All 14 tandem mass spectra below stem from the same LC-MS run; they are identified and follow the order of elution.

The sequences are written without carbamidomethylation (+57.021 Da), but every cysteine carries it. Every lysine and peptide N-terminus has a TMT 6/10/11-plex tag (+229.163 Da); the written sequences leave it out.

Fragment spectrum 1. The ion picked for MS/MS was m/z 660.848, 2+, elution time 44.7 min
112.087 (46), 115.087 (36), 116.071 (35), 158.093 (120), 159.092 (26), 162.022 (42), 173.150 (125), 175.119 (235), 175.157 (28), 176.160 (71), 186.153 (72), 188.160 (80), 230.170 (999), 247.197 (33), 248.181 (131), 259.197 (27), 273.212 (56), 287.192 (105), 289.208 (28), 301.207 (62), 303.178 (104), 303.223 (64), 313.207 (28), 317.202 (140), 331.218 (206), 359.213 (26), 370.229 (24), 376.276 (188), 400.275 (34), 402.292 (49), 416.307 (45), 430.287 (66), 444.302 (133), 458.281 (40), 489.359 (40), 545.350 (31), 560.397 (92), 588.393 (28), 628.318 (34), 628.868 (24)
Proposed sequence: TIWNNNSSR - fairly high
Fragment assignments:
112.087 46 imm R-NH3
115.087 36 ?
116.071 35 ?
158.093 120 y1-NH3
159.092 26 imm W
162.022 42 ?
173.150 125 ?
175.119 235 y1
175.157 28 ?
176.160 71 ?
186.153 72 ?
188.160 80 ?
230.170 999 intact tag
247.197 33 ?
248.181 131 ?
259.197 27 ?
273.212 56 ?
287.192 105 ?
289.208 28 ?
301.207 62 ?
303.178 104 ?
303.223 64 a1
313.207 28 ?
317.202 140 ?
331.218 206 b1
359.213 26 ?
370.229 24 ?
376.276 188 ?
400.275 34 ?
402.292 49 ?
416.307 45 a2
430.287 66 ?
444.302 133 b2
458.281 40 ?
489.359 40 ?
545.350 31 ?
560.397 92 ?
588.393 28 ?
628.318 34 ?
628.868 24 ?

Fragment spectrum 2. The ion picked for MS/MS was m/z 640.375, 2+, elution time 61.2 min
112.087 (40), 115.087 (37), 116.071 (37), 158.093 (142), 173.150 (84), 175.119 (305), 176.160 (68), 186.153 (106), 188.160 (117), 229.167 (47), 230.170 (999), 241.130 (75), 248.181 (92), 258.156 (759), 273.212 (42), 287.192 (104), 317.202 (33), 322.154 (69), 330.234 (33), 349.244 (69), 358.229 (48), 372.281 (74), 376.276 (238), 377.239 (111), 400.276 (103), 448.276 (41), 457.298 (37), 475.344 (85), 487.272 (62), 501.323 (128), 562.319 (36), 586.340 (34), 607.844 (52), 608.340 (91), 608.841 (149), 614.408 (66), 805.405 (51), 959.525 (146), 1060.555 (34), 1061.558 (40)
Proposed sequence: FANNEVK - fairly high
Fragment assignments:
112.087 40 ?
115.087 37 ?
116.071 37 ?
158.093 142 ?
173.150 84 ?
175.119 305 ?
176.160 68 ?
186.153 106 ?
188.160 117 ?
229.167 47 ?
230.170 999 intact tag
241.130 75 ?
248.181 92 ?
258.156 759 ?
273.212 42 ?
287.192 104 ?
317.202 33 ?
322.154 69 ?
330.234 33 ?
349.244 69 a1
358.229 48 ?
372.281 74 ?
376.276 238 y1
377.239 111 b1
400.276 103 ?
448.276 41 b2
457.298 37 ?
475.344 85 y2
487.272 62 ?
501.323 128 ?
562.319 36 b3
586.340 34 ?
607.844 52 ?
608.340 91 ?
608.841 149 ?
614.408 66 ?
805.405 51 b5
959.525 146 ?
1060.555 34 ?
1061.558 40 ?

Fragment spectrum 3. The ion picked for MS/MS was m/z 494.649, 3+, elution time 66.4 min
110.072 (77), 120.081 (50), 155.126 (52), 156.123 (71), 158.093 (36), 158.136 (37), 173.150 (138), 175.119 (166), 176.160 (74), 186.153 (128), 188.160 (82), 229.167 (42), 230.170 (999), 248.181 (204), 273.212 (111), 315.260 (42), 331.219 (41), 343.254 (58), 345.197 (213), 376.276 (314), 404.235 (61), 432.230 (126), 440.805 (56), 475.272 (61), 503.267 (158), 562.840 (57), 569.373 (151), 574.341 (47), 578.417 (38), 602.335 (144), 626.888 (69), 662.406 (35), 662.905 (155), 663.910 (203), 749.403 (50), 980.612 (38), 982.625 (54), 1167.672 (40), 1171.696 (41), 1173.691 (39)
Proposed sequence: DSAVFKK - high
Fragment assignments:
110.072 77 ?
120.081 50 imm F
155.126 52 ?
156.123 71 ?
158.093 36 ?
158.136 37 ?
173.150 138 ?
175.119 166 ?
176.160 74 ?
186.153 128 ?
188.160 82 ?
229.167 42 ?
230.170 999 intact tag
248.181 204 ?
273.212 111 ?
315.260 42 ?
331.219 41 ?
343.254 58 ?
345.197 213 b1
376.276 314 y1
404.235 61 a2
432.230 126 b2
440.805 56 y3^2
475.272 61 a3
503.267 158 b3
562.840 57 ?
569.373 151 y6^2
574.341 47 a4
578.417 38 ?
602.335 144 b4
626.888 69 ?
662.406 35 ?
662.905 155 ?
663.910 203 ?
749.403 50 b5
980.612 38 ?
982.625 54 ?
1167.672 40 ?
1171.696 41 ?
1173.691 39 ?

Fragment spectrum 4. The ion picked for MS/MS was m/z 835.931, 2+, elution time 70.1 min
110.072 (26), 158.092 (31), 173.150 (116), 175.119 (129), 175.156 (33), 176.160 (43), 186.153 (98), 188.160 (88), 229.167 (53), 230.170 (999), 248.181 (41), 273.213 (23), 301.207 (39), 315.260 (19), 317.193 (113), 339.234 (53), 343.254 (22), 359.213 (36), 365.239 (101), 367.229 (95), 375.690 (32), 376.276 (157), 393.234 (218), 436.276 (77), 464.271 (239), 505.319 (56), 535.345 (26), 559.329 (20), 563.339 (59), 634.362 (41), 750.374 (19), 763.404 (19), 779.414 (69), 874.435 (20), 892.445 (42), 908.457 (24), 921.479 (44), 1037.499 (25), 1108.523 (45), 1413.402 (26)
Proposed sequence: YAVTDEEEEK - high
Fragment assignments:
110.072 26 ?
158.092 31 ?
173.150 116 ?
175.119 129 ?
175.156 33 ?
176.160 43 ?
186.153 98 ?
188.160 88 ?
229.167 53 ?
230.170 999 intact tag
248.181 41 ?
273.213 23 ?
301.207 39 ?
315.260 19 ?
317.193 113 ?
339.234 53 ?
343.254 22 ?
359.213 36 ?
365.239 101 a1
367.229 95 ?
375.690 32 ?
376.276 157 y1
393.234 218 b1
436.276 77 a2
464.271 239 b2
505.319 56 y2
535.345 26 a3
559.329 20 ?
563.339 59 b3
634.362 41 y3
750.374 19 ?
763.404 19 y4
779.414 69 b5
874.435 20 y5-H2O
892.445 42 y5
908.457 24 b6
921.479 44 ?
1037.499 25 b7
1108.523 45 y7
1413.402 26 ?

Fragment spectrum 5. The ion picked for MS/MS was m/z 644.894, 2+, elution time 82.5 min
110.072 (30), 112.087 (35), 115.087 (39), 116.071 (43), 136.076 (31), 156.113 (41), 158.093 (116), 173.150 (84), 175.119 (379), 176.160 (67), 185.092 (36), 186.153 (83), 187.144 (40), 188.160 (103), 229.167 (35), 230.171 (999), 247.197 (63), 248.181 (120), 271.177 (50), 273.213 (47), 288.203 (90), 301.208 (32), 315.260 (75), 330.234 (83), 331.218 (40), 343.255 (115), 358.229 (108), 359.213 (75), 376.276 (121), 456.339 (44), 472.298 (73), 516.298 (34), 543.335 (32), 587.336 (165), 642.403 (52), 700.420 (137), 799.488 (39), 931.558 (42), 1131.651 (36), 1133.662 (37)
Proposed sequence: QTGALVTTLR - high
Fragment assignments:
110.072 30 ?
112.087 35 imm R-NH3
115.087 39 ?
116.071 43 ?
136.076 31 ?
156.113 41 ?
158.093 116 y1-NH3
173.150 84 ?
175.119 379 y1
176.160 67 ?
185.092 36 ?
186.153 83 ?
187.144 40 ?
188.160 103 ?
229.167 35 ?
230.171 999 intact tag
247.197 63 ?
248.181 120 ?
271.177 50 y2-NH3
273.213 47 ?
288.203 90 y2
301.208 32 ?
315.260 75 ?
330.234 83 a1
331.218 40 ?
343.255 115 ?
358.229 108 b1
359.213 75 ?
376.276 121 ?
456.339 44 ?
472.298 73 ?
516.298 34 b3
543.335 32 ?
587.336 165 b4
642.403 52 ?
700.420 137 b5
799.488 39 b6
931.558 42 y9
1131.651 36 ?
1133.662 37 ?

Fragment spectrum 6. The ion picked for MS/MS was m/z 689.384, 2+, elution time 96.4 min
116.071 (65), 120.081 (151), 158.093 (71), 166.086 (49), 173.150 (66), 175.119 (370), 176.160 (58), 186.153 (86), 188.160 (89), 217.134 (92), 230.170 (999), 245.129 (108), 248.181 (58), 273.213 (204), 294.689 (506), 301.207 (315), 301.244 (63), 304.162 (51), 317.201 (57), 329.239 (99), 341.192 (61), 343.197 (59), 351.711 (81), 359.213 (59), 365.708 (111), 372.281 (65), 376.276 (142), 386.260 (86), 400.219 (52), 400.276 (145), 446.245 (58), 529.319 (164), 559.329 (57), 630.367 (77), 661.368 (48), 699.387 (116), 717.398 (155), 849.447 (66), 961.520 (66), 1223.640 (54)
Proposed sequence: AVETSPFIER - high
Fragment assignments:
116.071 65 ?
120.081 151 imm F
158.093 71 y1-NH3
166.086 49 ?
173.150 66 ?
175.119 370 y1
176.160 58 ?
186.153 86 ?
188.160 89 ?
217.134 92 int PF-CO
230.170 999 intact tag
245.129 108 int PF
248.181 58 ?
273.213 204 a1
294.689 506 ?
301.207 315 b1
301.244 63 ?
304.162 51 y2
317.201 57 ?
329.239 99 ?
341.192 61 ?
343.197 59 ?
351.711 81 ?
359.213 59 ?
365.708 111 ?
372.281 65 a2
376.276 142 ?
386.260 86 ?
400.219 52 y3-NH3
400.276 145 b2
446.245 58 ?
529.319 164 b3
559.329 57 ?
630.367 77 b4
661.368 48 y5
699.387 116 b5-H2O
717.398 155 b5
849.447 66 y7
961.520 66 b7
1223.640 54 ?

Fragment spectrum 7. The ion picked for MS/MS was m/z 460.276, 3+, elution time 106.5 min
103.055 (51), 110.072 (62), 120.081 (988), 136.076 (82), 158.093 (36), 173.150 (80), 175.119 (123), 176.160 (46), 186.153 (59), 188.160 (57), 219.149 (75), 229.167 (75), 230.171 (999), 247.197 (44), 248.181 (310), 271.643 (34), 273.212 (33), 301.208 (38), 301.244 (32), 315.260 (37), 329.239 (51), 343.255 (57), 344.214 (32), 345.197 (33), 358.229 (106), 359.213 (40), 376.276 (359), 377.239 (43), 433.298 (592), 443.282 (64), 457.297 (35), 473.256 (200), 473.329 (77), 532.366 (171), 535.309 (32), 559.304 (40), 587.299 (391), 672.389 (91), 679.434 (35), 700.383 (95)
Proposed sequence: QDNIFVGK - high
Fragment assignments:
103.055 51 ?
110.072 62 ?
120.081 988 imm F
136.076 82 ?
158.093 36 ?
173.150 80 ?
175.119 123 ?
176.160 46 ?
186.153 59 ?
188.160 57 ?
219.149 75 ?
229.167 75 ?
230.171 999 intact tag
247.197 44 ?
248.181 310 ?
271.643 34 ?
273.212 33 ?
301.208 38 ?
301.244 32 ?
315.260 37 ?
329.239 51 ?
343.255 57 ?
344.214 32 ?
345.197 33 ?
358.229 106 b1
359.213 40 ?
376.276 359 y1
377.239 43 ?
433.298 592 y2
443.282 64 ?
457.297 35 ?
473.256 200 b2
473.329 77 ?
532.366 171 y3
535.309 32 ?
559.304 40 a3
587.299 391 b3
672.389 91 a4
679.434 35 y4
700.383 95 b4

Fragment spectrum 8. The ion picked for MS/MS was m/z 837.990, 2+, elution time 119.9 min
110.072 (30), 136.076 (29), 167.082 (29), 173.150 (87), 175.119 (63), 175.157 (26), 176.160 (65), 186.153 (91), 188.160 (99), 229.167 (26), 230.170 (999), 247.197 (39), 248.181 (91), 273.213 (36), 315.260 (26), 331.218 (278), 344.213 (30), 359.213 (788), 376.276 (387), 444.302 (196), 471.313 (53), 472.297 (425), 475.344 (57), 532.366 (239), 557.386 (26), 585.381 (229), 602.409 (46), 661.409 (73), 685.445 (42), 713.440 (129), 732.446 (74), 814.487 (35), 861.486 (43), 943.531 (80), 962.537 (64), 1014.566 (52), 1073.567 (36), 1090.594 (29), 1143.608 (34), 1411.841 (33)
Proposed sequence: EILQTEAEGVK - high
Fragment assignments:
110.072 30 ?
136.076 29 ?
167.082 29 ?
173.150 87 ?
175.119 63 ?
175.157 26 ?
176.160 65 ?
186.153 91 ?
188.160 99 ?
229.167 26 ?
230.170 999 intact tag
247.197 39 ?
248.181 91 ?
273.213 36 ?
315.260 26 ?
331.218 278 a1
344.213 30 ?
359.213 788 b1
376.276 387 y1
444.302 196 a2
471.313 53 ?
472.297 425 b2
475.344 57 y2
532.366 239 y3
557.386 26 a3
585.381 229 b3
602.409 46 ?
661.409 73 y4
685.445 42 a4
713.440 129 b4
732.446 74 y5
814.487 35 b5
861.486 43 y6
943.531 80 b6
962.537 64 y7
1014.566 52 b7
1073.567 36 y8-NH3
1090.594 29 y8
1143.608 34 b8
1411.841 33 ?

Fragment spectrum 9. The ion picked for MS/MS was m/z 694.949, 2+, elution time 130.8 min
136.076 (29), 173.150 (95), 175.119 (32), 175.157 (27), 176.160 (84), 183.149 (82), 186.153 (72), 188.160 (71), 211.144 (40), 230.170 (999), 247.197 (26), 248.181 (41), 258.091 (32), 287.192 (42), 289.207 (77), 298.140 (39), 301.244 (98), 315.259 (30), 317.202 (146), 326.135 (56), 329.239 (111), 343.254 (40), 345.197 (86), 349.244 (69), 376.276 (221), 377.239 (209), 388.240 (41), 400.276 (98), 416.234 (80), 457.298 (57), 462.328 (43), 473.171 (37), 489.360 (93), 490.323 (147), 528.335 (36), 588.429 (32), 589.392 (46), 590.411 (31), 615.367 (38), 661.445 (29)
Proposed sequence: VAGASLATLK - high
Fragment assignments:
136.076 29 ?
173.150 95 ?
175.119 32 ?
175.157 27 ?
176.160 84 ?
183.149 82 ?
186.153 72 ?
188.160 71 ?
211.144 40 ?
230.170 999 intact tag
247.197 26 ?
248.181 41 ?
258.091 32 ?
287.192 42 ?
289.207 77 ?
298.140 39 ?
301.244 98 a1
315.259 30 ?
317.202 146 ?
326.135 56 ?
329.239 111 b1
343.254 40 ?
345.197 86 ?
349.244 69 ?
376.276 221 y1
377.239 209 ?
388.240 41 ?
400.276 98 b2
416.234 80 ?
457.298 57 b3
462.328 43 ?
473.171 37 ?
489.360 93 y2
490.323 147 ?
528.335 36 b4
588.429 32 ?
589.392 46 ?
590.411 31 y3
615.367 38 b5
661.445 29 y4

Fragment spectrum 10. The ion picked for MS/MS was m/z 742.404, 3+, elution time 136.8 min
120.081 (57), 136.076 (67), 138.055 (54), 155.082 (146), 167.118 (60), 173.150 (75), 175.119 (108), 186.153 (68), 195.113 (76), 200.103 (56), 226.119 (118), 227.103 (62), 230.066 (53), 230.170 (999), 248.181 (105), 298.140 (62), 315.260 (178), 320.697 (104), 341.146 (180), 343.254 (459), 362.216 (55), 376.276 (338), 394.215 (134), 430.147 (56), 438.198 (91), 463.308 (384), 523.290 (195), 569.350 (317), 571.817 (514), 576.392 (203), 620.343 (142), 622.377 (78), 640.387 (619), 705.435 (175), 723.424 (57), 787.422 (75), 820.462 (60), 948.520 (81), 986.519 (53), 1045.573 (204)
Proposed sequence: IPEAM[Oxidation]AQPPPGADELSK - high
Fragment assignments:
120.081 57 ?
136.076 67 ?
138.055 54 ?
155.082 146 int PG
167.118 60 int PP-CO
173.150 75 ?
175.119 108 ?
186.153 68 ?
195.113 76 int PP
200.103 56 int AQ
226.119 118 int QP
227.103 62 int PE
230.066 53 ?
230.170 999 intact tag
248.181 105 ?
298.140 62 int PEA
315.260 178 a1
320.697 104 ?
341.146 180 int PGAD
343.254 459 b1
362.216 55 ?
376.276 338 y1
394.215 134 ?
430.147 56 ?
438.198 91 int PPGAD
463.308 384 y2
523.290 195 y8^2
569.350 317 b3
571.817 514 y9^2
576.392 203 y3
620.343 142 y10^2
622.377 78 b4-H2O
640.387 619 b4
705.435 175 y4
723.424 57 b5-CH4SO
787.422 75 b5
820.462 60 y5
948.520 81 y7
986.519 53 b7
1045.573 204 y8

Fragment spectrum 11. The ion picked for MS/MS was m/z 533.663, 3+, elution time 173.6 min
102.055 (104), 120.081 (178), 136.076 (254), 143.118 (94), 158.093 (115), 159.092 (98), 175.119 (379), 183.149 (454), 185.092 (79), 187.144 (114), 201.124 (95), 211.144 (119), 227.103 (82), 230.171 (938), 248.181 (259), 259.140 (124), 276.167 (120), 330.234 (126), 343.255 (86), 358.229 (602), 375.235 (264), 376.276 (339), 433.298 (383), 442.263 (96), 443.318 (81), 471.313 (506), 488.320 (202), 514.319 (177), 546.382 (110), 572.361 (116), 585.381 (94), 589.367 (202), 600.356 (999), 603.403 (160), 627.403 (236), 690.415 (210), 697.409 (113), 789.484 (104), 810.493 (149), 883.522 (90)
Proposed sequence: QLEPIVTTIVTR - high
Fragment assignments:
102.055 104 imm E
120.081 178 ?
136.076 254 ?
143.118 94 ?
158.093 115 y1-NH3
159.092 98 ?
175.119 379 y1
183.149 454 int PI-CO
185.092 79 ?
187.144 114 ?
201.124 95 int VT
211.144 119 int PI
227.103 82 int EP
230.171 938 intact tag
248.181 259 ?
259.140 124 y2-NH3
276.167 120 y2
330.234 126 a1
343.255 86 ?
358.229 602 b1
375.235 264 y3
376.276 339 ?
433.298 383 ?
442.263 96 ?
443.318 81 a2
471.313 506 b2
488.320 202 y4
514.319 177 ?
546.382 110 ?
572.361 116 a3
585.381 94 ?
589.367 202 y5
600.356 999 b3
603.403 160 ?
627.403 236 ?
690.415 210 y6
697.409 113 b4
789.484 104 y7
810.493 149 b5
883.522 90 ?

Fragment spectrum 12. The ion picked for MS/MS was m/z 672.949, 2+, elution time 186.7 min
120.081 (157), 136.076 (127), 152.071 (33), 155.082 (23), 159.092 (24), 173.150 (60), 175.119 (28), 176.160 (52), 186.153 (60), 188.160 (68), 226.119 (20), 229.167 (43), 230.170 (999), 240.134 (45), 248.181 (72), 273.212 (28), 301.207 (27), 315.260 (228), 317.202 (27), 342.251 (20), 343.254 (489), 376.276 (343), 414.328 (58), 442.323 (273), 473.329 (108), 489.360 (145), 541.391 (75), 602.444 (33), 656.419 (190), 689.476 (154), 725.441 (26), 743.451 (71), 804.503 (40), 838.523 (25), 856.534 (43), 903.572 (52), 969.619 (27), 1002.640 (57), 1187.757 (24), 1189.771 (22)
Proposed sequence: LVVDSLLK - high
Fragment assignments:
120.081 157 ?
136.076 127 ?
152.071 33 ?
155.082 23 ?
159.092 24 ?
173.150 60 ?
175.119 28 ?
176.160 52 ?
186.153 60 ?
188.160 68 ?
226.119 20 ?
229.167 43 ?
230.170 999 intact tag
240.134 45 ?
248.181 72 ?
273.212 28 ?
301.207 27 ?
315.260 228 a1
317.202 27 ?
342.251 20 ?
343.254 489 b1
376.276 343 y1
414.328 58 a2
442.323 273 b2
473.329 108 ?
489.360 145 y2
541.391 75 b3
602.444 33 y3
656.419 190 b4
689.476 154 y4
725.441 26 b5-H2O
743.451 71 b5
804.503 40 y5
838.523 25 b6-H2O
856.534 43 b6
903.572 52 y6
969.619 27 b7
1002.640 57 y7
1187.757 24 ?
1189.771 22 ?

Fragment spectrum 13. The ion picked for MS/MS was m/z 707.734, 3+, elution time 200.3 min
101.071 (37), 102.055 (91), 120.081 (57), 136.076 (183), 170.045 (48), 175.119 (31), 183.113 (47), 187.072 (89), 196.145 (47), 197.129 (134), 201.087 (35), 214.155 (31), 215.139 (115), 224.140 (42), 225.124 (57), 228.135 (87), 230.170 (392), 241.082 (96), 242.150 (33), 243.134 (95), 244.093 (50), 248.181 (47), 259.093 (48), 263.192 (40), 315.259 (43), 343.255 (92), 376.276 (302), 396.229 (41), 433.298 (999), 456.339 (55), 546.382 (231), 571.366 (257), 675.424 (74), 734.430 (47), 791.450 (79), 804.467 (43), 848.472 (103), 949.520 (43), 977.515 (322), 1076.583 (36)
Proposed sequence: LLDYGGEVQLEEIGK - high
Fragment assignments:
101.071 37 imm Q
102.055 91 imm E
120.081 57 ?
136.076 183 imm Y
170.045 48 ?
175.119 31 ?
183.113 47 ?
187.072 89 int GE
196.145 47 ?
197.129 134 ?
201.087 35 ?
214.155 31 int QL-CO
215.139 115 int LE-CO
224.140 42 ?
225.124 57 int LE-H2O
228.135 87 int VQ
230.170 392 intact tag
241.082 96 int EE-H2O
242.150 33 int QL
243.134 95 int LE
244.093 50 int GGE
248.181 47 ?
259.093 48 int EE
263.192 40 ?
315.259 43 a1
343.255 92 b1
376.276 302 y1
396.229 41 ?
433.298 999 y2
456.339 55 b2
546.382 231 y3
571.366 257 b3
675.424 74 y4
734.430 47 b4
791.450 79 b5
804.467 43 y5
848.472 103 b6
949.520 43 a7
977.515 322 b7
1076.583 36 b8

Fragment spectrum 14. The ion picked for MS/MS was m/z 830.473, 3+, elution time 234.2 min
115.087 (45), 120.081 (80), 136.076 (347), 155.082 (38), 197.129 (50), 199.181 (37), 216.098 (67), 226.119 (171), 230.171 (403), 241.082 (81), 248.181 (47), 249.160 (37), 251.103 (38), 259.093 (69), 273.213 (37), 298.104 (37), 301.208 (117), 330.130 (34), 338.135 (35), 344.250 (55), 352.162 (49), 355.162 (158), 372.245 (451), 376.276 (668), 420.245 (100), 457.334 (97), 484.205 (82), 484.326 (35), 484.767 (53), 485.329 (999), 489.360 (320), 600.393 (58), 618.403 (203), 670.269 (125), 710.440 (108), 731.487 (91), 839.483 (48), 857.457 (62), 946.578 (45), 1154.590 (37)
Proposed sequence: AAIPQEEADYLLSQLELK - high
Fragment assignments:
115.087 45 ?
120.081 80 ?
136.076 347 imm Y
155.082 38 ?
197.129 50 ?
199.181 37 ?
216.098 67 int SQ
226.119 171 int PQ
230.171 403 intact tag
241.082 81 int EE-H2O
248.181 47 ?
249.160 37 ?
251.103 38 ?
259.093 69 int EE
273.213 37 a1
298.104 37 ?
301.208 117 b1
330.130 34 int EEA
338.135 35 ?
344.250 55 a2
352.162 49 ?
355.162 158 int PQE
372.245 451 b2
376.276 668 y1
420.245 100 ?
457.334 97 a3
484.205 82 int PQEE
484.326 35 ?
484.767 53 ?
485.329 999 b3
489.360 320 y2
600.393 58 y3-H2O
618.403 203 y3
670.269 125 int PQEEAD
710.440 108 b5
731.487 91 y4
839.483 48 b6
857.457 62 ?
946.578 45 y6
1154.590 37 b9

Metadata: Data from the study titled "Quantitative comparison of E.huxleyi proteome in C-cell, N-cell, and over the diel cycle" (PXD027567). Taxon: Emiliania huxleyi. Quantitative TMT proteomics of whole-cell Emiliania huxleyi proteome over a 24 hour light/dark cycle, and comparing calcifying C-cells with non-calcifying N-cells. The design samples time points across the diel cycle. Digestion of the proteins employed trypsin. Note that the data were acquired on Q Exactive HF with HCD fragmentation.